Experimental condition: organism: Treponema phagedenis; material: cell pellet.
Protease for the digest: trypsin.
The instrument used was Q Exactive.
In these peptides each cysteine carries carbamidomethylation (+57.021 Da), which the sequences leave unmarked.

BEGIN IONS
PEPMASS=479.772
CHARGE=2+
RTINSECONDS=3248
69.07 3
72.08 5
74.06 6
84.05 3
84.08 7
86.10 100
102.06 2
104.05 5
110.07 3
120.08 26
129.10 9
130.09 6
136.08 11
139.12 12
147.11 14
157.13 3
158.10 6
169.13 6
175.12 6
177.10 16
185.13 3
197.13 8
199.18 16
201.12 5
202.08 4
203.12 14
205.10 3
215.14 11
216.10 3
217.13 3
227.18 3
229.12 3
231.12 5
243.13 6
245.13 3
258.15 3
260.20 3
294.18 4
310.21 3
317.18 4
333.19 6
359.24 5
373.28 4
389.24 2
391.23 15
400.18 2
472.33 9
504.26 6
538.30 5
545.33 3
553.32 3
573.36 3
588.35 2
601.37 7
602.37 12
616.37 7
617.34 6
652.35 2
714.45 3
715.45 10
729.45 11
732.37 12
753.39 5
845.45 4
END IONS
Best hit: ILDIGNWK
Match confidence: firm
Not ruled out: none close
Bonds covered: 6 of 7; Precursor neutral mass: 957.529 Da
Fragment annotation:
imm. L/I	86.10
a2	199.18
y1	147.11
y6	732.37
y1-H2O	129.10
imm. K-NH3	84.08
y4	504.26
y2	333.19
y5	617.34
y1-NH3	130.09
y7	845.45
b2	227.18
internal DIGN	400.18
Probably mixed in: ELIEIAIR (2+), giving y1 175.12, b2 243.13, y3 359.24, y4 472.33, y5 601.37, y6 714.45